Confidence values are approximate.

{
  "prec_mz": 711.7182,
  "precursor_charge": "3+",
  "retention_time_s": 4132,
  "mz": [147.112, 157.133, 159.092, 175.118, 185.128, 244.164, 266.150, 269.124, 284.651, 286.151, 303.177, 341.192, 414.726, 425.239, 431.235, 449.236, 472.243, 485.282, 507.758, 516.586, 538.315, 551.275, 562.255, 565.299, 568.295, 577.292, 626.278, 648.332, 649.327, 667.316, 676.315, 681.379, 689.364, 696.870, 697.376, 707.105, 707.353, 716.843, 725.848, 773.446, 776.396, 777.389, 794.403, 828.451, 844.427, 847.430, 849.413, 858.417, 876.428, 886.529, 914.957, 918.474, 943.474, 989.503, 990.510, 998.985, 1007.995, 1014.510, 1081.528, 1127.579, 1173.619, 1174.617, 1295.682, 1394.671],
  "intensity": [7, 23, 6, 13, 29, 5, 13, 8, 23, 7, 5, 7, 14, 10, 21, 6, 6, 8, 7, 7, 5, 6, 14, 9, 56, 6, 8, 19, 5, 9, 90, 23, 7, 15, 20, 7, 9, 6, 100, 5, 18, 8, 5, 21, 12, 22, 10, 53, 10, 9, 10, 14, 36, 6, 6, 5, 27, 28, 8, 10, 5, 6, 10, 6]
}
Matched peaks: y1 (147.112), y5 (449.236), y6 (577.292), y7 (648.332), y8 (776.396), y9 (847.430), y12 (1174.617), y14 (1394.671), y18++ (918.474), b2 (185.128), b11 (1173.619), y10-NH3 (943.474), y10-NH3++ (472.243), a2 (157.133)
Hits: {"AILPCIKGYDVIAQAQSGTGK": "50%", "AIIPCIKGYDVIAQAQSGTGK": "50%"}
I/L variants: identical fragment masses.
Measured neutral mass: 2132.133 Da
Apparently also in the isolation window: ERPQDRPEDLDVPPALADFIHQQR, 4+, precursor 711.36. Ions: y1 (175.118), b2 (286.151), y2 (303.177), y3 (431.235), y4 (568.295), y5 (681.379), y6 (828.451), y8 (1014.510), y11 (1295.682)

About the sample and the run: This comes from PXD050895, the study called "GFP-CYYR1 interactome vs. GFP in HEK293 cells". The sample under study is from Homo sapiens. The study asks which proteins interact with the previously uncharacterised protein CYYR1. HEK293 cells were transfected with GFP-CYYR1 or GFP alone, and lysates were purified on GFP-Trap resin and compared by label-free quantitative proteomics, with five biological replicates per condition. Experimental condition: strain: HEK293; material: cell lysate; extract: GFP-Trap affinity pull-down. Peptides were generated by digestion with trypsin. The fragmentation method was HCD, and the measurements were made on Q Exactive HF-X.